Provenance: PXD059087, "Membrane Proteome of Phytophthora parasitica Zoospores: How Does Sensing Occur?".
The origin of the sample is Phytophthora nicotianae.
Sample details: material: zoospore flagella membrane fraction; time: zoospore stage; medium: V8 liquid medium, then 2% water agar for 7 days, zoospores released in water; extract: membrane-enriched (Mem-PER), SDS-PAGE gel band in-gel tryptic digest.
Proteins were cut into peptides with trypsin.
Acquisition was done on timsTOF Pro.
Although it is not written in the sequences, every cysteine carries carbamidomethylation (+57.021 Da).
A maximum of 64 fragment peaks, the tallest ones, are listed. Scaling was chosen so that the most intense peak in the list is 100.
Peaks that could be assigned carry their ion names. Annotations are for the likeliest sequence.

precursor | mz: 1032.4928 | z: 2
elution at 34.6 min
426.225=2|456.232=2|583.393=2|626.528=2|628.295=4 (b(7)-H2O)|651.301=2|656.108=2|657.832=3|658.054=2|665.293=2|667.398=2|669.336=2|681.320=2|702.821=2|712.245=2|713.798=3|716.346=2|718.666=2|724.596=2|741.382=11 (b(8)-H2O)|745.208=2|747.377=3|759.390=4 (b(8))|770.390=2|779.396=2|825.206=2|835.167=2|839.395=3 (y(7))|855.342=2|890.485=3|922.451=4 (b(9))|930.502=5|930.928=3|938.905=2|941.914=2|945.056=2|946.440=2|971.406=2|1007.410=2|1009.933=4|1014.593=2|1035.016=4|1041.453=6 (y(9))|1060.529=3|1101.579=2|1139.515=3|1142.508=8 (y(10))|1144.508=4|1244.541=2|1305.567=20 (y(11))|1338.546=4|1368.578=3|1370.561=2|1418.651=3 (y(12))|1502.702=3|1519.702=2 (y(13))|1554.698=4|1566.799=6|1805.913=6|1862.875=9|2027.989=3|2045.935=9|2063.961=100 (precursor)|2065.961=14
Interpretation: SIASDATLYTDSN[Deamidated]GLEFMK 0.70; another sequence or form 0.30